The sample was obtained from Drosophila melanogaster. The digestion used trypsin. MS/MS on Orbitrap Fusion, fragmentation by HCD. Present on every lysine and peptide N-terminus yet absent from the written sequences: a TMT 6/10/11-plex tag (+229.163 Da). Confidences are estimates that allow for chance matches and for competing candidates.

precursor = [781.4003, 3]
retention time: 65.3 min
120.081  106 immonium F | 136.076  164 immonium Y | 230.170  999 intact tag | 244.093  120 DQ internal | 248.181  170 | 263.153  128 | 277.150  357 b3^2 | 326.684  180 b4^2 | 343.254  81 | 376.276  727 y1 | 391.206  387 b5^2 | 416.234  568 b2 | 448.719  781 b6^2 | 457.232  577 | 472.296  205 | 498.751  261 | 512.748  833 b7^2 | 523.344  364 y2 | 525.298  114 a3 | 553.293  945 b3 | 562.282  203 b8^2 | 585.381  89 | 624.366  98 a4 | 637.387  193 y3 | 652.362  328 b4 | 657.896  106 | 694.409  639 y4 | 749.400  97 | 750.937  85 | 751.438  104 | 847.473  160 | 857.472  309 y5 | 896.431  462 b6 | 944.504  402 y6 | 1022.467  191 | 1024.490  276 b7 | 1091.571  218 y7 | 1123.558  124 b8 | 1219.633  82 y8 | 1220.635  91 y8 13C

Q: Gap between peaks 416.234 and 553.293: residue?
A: gap=137.059; residue=histidine (H); residue mass=137.059

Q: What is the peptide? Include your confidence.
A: ADHVEDQVQFSYGNFK - secure

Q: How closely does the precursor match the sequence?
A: The calculated m/z is 781.3988, so the error is +2.0 ppm.

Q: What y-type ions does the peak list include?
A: y1, y2, y3, y4, y5, y6, y7 and y8.

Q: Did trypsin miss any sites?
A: Missed cleavages: none.

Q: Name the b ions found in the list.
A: b2, b3, b4, b5, b6, b7 and b8.